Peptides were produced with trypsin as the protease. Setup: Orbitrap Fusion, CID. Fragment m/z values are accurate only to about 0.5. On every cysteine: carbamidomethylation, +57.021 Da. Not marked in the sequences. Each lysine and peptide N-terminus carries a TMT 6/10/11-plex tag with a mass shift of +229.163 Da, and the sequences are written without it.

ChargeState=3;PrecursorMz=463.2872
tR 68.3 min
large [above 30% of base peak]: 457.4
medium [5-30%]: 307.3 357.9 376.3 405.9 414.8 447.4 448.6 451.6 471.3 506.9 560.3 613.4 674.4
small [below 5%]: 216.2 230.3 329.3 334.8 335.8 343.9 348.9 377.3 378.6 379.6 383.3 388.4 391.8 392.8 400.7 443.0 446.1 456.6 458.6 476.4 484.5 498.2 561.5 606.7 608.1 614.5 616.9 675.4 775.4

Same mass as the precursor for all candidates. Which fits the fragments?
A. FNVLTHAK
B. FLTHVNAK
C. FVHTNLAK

Choose C, FVHTNLAK. Number of matched b and y ions: 5 for A, 6 for B and 14 for C.

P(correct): 99%
Peak annotations: 414.8 b5 2+, 447.4 y2, 405.9 b5-H2O 2+, 376.3 y1, 560.3 y3, 613.4 b3, 357.9 b4 2+, 471.3 b6 2+, 674.4 y4, 307.3 b3 2+, 476.4 b2, 377.3 b1, 388.4 y5 2+, 561.5 y3 iso1, 675.4 y4 iso1, 614.5 b3 iso1